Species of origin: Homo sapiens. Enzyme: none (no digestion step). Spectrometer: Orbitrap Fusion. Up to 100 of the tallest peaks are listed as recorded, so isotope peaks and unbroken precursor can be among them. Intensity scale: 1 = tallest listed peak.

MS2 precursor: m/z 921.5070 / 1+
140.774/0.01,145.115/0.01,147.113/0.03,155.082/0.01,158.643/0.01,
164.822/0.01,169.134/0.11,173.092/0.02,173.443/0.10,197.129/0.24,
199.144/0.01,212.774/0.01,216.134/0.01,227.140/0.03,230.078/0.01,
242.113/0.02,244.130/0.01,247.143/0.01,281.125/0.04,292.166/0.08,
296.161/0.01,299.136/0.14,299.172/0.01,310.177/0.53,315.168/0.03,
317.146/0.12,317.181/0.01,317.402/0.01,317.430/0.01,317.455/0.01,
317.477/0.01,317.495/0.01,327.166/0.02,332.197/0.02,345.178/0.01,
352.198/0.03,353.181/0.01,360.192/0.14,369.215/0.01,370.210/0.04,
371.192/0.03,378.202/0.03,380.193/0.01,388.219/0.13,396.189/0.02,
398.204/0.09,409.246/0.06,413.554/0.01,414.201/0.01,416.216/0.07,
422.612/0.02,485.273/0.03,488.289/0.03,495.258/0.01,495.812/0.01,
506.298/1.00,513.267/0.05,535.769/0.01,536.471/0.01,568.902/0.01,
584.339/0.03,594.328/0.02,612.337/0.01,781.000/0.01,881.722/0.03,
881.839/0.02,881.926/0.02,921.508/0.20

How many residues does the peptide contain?
Residues: 9.

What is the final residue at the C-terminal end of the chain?
It is lysine (K).

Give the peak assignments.
147.113 (y1 +K), 310.177 (y2 +Y), 409.246 (y3 +V), 506.298 (y4 +P), 173.092 (b2 +AT), 317.146 (b4 +SG), 416.216 (b5 +V), 513.267 (b6 +P), 612.337 (b7 +V), 292.166 (y2-18), 488.289 (y4-18), 299.136 (b4-18), 398.204 (b5-18), 495.258 (b6-18), 594.328 (b7-18), 388.219 (a5), 485.273 (a6), 584.339 (a7), 921.508 (parent), 169.134 (VP-28 internal), 197.129 (VP internal), 244.130 (SGV internal), 345.178 (TSGV internal), 360.192 (PVY internal)

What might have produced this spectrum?
ATSGVPVYK, probability 99%